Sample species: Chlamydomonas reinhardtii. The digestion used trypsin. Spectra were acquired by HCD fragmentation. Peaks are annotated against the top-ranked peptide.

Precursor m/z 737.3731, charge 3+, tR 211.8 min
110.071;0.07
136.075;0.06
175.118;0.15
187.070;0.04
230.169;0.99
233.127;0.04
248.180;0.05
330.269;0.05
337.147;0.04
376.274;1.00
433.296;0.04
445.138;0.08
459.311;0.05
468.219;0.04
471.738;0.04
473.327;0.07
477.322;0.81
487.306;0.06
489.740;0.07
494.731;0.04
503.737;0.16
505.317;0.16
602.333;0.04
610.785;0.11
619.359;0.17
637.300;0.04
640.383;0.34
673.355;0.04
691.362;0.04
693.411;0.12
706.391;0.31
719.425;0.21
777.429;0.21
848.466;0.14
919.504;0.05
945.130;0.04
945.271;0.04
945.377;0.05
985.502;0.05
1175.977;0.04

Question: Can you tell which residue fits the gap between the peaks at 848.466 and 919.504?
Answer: Spacing 71.038 -> alanine (A), residue mass 71.037.

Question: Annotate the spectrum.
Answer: {"376.274": "y1", "505.317": "y2", "619.359": "y3", "706.391": "y4", "777.429": "y5", "848.466": "y6", "919.504": "y7", "691.362": "b4", "468.219": "b6 2+", "503.737": "b7 2+", "610.785": "b9 2+", "487.306": "y2-H2O", "602.333": "y3-NH3", "673.355": "b4-H2O", "494.731": "b7-H2O 2+", "637.300": "b10-H2O 2+", "187.070": "int(DA)", "230.169": "intact tag"}

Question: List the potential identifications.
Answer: M[+15.9949]DK[+229.1629]AEDAVDAAAASNEK[+229.1629] [0.99]